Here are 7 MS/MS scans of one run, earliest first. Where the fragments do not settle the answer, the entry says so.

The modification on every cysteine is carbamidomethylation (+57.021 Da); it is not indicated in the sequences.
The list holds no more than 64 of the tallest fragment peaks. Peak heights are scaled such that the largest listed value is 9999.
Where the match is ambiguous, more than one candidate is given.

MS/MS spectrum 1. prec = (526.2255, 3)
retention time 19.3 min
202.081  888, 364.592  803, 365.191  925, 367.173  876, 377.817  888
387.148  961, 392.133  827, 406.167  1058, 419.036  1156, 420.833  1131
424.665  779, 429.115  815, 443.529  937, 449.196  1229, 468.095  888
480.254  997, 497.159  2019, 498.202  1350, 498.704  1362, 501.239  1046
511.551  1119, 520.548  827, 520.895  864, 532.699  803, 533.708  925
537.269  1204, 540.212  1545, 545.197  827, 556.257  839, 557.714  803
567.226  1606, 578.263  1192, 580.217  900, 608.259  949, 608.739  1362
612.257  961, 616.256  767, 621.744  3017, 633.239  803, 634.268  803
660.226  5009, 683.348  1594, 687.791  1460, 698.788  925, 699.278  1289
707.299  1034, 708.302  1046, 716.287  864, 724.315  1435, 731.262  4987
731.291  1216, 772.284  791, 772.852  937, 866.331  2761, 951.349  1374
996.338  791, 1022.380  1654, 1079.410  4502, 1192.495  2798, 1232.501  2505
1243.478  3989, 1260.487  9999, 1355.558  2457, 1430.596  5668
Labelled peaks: [(683.348, "y7"), (707.299, "y13++"), (545.197, "b4"), (660.226, "b5"), (731.262, "b6"), (951.349, "b8"), (1022.380, "b9"), (580.217, "b10++"), (1260.487, "b11"), (1430.596, "b13"), (537.269, "y5-H2O"), (634.268, "y12-NH3++"), (698.788, "y13-NH3++"), (621.744, "b11-H2O++"), (1355.558, "b12-H2O"), (1232.501, "a11"), (520.548, "precursor-NH3+++"), (367.173, "int. GAHT"), (497.159, "int. EDHD")]
Candidates:
#1 YEDHDAYGAHTLGQ | 99%
Cleavages seen: 10 of 13; Taxon: Caulobacter vibrioides; Stretches of unproven order: E2-H4, L12-G13

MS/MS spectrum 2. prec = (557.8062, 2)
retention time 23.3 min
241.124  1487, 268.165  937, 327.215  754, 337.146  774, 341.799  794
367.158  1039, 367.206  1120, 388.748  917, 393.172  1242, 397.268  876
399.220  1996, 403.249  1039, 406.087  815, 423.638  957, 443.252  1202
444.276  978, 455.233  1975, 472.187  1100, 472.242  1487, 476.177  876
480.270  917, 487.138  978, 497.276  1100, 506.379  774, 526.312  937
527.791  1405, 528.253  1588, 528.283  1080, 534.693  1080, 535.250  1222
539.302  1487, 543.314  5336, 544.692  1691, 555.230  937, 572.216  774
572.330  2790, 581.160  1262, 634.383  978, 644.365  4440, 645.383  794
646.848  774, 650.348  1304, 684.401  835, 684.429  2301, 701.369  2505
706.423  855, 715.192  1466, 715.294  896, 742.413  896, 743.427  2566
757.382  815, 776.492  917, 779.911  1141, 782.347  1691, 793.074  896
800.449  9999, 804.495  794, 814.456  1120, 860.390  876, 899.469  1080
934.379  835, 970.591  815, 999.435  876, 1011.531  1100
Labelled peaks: [(543.314, "y5"), (644.365, "y6"), (743.427, "y7"), (800.449, "y8"), (268.165, "int. PGL")]
Candidates:
#1 SQVGVTPGLKE | 80%
#2 another sequence or form | 20%

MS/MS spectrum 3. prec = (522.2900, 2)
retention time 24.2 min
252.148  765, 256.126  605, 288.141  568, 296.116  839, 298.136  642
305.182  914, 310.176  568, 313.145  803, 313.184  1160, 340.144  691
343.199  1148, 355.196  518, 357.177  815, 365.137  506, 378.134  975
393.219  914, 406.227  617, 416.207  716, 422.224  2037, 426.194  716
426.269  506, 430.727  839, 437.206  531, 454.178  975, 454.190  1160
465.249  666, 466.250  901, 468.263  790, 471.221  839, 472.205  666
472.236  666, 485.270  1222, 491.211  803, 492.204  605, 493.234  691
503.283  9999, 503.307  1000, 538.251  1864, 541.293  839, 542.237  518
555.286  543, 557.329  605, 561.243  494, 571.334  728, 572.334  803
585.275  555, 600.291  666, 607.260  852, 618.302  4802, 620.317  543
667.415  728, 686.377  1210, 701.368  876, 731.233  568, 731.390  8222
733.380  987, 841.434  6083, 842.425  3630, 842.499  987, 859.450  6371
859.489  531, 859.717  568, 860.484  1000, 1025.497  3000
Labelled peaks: [(305.182, "y3"), (406.227, "y4"), (503.283, "y5"), (252.148, "y5++"), (618.302, "y6"), (731.390, "y7"), (859.450, "y8"), (313.184, "b3"), (426.269, "b4"), (541.293, "b5"), (485.270, "y5-H2O"), (600.291, "y6-H2O"), (841.434, "y8-H2O"), (842.425, "y8-NH3"), (357.177, "int. QID")]
Candidates:
#1 ALQIDPTSAK | 99%
Cleavages seen: 6 of 9; Taxon: Caulobacter vibrioides; Stretches of unproven order: A1-L2, S8-K10

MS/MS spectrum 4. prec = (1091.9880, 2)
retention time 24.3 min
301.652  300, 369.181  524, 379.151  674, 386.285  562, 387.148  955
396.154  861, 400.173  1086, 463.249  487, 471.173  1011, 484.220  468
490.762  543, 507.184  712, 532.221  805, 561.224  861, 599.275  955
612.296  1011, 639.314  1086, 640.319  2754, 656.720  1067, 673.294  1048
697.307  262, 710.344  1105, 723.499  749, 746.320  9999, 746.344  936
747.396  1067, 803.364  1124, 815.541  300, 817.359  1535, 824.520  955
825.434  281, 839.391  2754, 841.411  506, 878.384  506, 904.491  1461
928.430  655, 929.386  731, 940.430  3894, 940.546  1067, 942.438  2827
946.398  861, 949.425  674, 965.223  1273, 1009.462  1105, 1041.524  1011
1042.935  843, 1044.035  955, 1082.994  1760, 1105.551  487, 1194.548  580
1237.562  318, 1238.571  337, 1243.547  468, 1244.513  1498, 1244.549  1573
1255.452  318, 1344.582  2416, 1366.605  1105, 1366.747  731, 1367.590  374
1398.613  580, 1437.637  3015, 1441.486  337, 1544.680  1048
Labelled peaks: [(507.184, "y4"), (746.320, "y7"), (817.359, "y8"), (946.398, "y9"), (1243.547, "y12"), (1344.582, "y13"), (1544.680, "y15"), (639.314, "b8"), (710.344, "b9"), (839.391, "b10"), (940.430, "b11"), (1237.562, "b14"), (1366.605, "b15"), (1437.637, "b16"), (1082.994, "precursor-H2O++"), (1238.571, "b14 isotope")]
Candidates:
#1 AGEAAPAAAETPAEEAPAAETEE | 90%
Cleavages seen: 8 of 22; Taxon: Caulobacter vibrioides; Stretches of unproven order: A1-A8, P12-E14, P17-A19, E20-E23

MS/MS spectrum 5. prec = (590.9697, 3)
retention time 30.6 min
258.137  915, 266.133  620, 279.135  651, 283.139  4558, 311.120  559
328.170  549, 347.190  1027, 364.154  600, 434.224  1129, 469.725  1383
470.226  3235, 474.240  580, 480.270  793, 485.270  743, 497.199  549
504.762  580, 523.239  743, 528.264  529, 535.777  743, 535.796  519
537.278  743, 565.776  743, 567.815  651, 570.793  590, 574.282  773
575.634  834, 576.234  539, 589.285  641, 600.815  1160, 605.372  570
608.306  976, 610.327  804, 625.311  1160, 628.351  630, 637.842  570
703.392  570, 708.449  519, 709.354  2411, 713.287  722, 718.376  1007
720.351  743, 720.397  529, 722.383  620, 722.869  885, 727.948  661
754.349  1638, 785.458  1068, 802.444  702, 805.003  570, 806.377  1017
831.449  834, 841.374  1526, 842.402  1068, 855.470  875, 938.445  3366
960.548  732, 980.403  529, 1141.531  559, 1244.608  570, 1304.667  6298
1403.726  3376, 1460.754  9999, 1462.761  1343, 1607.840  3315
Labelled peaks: [(347.190, "y3"), (434.224, "y4"), (718.376, "y7"), (831.449, "y8"), (1304.667, "y12"), (1403.726, "y13"), (1460.754, "y14"), (1607.840, "y15"), (535.796, "y10-H2O++"), (600.815, "y11-NH3++"), (722.383, "y14-NH3++"), (283.139, "a2"), (485.270, "int. EKLN")]
Candidates:
#1 YFGVSEEKLNGLSAEK | 99%
Cleavages seen: 8 of 15; Taxon: Caulobacter vibrioides; Stretches of unproven order: S5-K8, N10-L12, A14-K16

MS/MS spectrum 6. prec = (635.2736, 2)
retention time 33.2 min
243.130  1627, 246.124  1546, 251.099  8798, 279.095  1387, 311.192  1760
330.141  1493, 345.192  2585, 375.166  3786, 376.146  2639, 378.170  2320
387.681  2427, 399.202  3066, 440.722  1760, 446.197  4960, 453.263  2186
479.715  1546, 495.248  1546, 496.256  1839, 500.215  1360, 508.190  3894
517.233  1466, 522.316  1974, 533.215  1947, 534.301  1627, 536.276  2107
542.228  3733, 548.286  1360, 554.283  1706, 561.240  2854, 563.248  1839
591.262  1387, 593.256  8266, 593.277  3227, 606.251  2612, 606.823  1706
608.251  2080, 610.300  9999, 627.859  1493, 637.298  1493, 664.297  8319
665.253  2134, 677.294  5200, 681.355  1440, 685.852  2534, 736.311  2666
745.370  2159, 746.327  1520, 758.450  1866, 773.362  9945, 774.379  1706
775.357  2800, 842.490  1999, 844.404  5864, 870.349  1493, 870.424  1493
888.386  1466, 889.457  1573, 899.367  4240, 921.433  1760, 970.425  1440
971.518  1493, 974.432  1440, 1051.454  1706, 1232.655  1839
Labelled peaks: [(593.256, "y5"), (664.297, "y6"), (279.095, "b2"), (376.146, "b3"), (606.251, "b5"), (677.294, "b6"), (888.386, "b8"), (1051.454, "b9"), (746.327, "y7-NH3"), (974.432, "y9-NH3"), (251.099, "a2"), (375.166, "int. PNY"), (399.202, "int. PMVA"), (496.256, "int. PMVAP"), (610.300, "int. PMVAPN")]
Candidates:
#1 DYPMVAPNYAE | 99%
Cleavages seen: 6 of 10; Taxon: Caulobacter vibrioides; Stretches of unproven order: D1-Y2, M4-V5, P7-N8, A10-E11

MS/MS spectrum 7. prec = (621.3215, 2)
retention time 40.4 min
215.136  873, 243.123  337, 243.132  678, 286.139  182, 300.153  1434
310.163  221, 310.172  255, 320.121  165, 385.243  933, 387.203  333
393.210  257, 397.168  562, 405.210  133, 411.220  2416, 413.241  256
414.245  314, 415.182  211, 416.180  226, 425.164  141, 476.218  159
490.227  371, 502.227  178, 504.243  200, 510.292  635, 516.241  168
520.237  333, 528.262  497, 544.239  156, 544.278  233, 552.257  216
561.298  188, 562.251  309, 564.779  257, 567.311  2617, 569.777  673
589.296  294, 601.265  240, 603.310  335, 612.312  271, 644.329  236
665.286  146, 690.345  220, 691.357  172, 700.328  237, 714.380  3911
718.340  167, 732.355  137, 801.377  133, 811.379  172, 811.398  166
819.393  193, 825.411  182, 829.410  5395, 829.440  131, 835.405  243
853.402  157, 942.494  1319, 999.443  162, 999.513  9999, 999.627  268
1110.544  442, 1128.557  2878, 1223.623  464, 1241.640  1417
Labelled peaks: [(310.172, "y2"), (411.220, "y3"), (510.292, "y4"), (567.311, "y5"), (714.380, "y6"), (829.410, "y7"), (942.494, "y8"), (999.513, "y9"), (1128.557, "y10"), (564.779, "y10++"), (243.132, "b2"), (300.153, "b3"), (413.241, "b4"), (528.262, "b5"), (732.355, "b7"), (393.210, "y3-H2O"), (811.398, "y7-H2O"), (1110.544, "y10-H2O"), (215.136, "a2"), (385.243, "a4"), (612.312, "precursor-H2O++"), (1241.640, "precursor"), (286.139, "int. GLD"), (320.121, "int. DFG"), (405.210, "int. FGVT"), (415.182, "int. EGLD")]
Candidates:
#1 LEGLDFGVTYK | 99%
Cleavages seen: 9 of 10; Taxon: Caulobacter vibrioides; Stretches of unproven order: Y10-K11

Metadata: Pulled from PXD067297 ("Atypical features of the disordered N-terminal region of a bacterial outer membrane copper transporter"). Sample organism: Caulobacter vibrioides NA1000. Recorded for this sample: strain: NA1000; medium: PYE. Proteins were cut into peptides with trypsin. Acquisition instrument: timsTOF Pro.